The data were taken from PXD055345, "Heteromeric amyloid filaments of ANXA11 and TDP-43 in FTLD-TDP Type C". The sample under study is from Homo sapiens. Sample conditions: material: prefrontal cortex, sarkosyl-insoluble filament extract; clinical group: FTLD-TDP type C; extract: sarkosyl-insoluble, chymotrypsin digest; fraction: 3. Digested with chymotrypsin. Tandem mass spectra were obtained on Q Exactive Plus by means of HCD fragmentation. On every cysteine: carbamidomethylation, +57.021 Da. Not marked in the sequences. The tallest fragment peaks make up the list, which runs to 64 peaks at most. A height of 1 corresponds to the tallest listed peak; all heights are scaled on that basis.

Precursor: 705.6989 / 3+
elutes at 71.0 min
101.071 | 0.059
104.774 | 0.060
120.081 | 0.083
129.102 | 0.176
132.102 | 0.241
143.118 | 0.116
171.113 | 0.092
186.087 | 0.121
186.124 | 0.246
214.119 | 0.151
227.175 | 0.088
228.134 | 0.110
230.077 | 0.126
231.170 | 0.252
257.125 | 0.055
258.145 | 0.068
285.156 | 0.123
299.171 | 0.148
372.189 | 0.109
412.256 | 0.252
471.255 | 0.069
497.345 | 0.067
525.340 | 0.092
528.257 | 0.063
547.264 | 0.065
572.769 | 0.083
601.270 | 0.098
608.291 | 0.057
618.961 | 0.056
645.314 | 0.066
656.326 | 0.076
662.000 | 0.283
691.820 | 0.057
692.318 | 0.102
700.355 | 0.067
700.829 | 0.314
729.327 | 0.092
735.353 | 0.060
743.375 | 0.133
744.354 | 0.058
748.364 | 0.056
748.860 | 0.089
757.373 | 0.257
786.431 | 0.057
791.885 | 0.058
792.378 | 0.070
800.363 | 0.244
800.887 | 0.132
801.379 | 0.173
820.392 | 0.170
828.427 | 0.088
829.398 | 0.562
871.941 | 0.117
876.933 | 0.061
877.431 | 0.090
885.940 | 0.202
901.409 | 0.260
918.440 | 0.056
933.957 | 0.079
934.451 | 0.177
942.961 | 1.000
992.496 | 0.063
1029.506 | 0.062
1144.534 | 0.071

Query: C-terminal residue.
It is leucine or isoleucine (L/I).

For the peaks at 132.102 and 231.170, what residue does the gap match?
That is a gap of 99.068, so it matches valine (V) (residue mass 99.068).

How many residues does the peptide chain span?
20 residues.

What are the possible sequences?
NDSQRQATKDAGQISGLNVL
Reliability: 99%
Other contenders: none in contention

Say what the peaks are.
101.071 is immonium Q, 132.102 is y(1), 143.118 is internal GL-CO, 171.113 is internal GL, 186.087 is internal GQ, 186.124 is internal NV-CO, 214.119 is internal NV, 228.134 is internal LN, 230.077 is b(2), 231.170 is y(2), 257.125 is internal AGQ, 258.145 is internal ISG, 285.156 is internal GLN, 299.171 is internal GQI, 372.189 is internal KDAG, 572.769 is b(10)^2, 601.270 is b(5), 608.291 is b(11)^2, 691.820 is b(13)-H2O^2, 692.318 is b(13)-NH3^2, 700.829 is b(13)^2, 729.327 is b(6), 748.364 is b(14)-H2O^2, 748.860 is b(14)-NH3^2, 757.373 is b(14)^2, 791.885 is b(15)-H2O^2, 792.378 is b(15)-NH3^2, 800.363 is b(7), 800.887 is b(15)^2, 820.392 is b(16)-H2O^2, 829.398 is b(16)^2, 876.933 is b(17)-H2O^2, 877.431 is b(17)-NH3^2, 885.940 is b(17)^2, 901.409 is b(8), 933.957 is b(18)-H2O^2, 934.451 is b(18)-NH3^2, 942.961 is b(18)^2, 992.496 is b(19)^2, 1029.506 is b(9), 1144.534 is b(10)

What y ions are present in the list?
y1 and y2.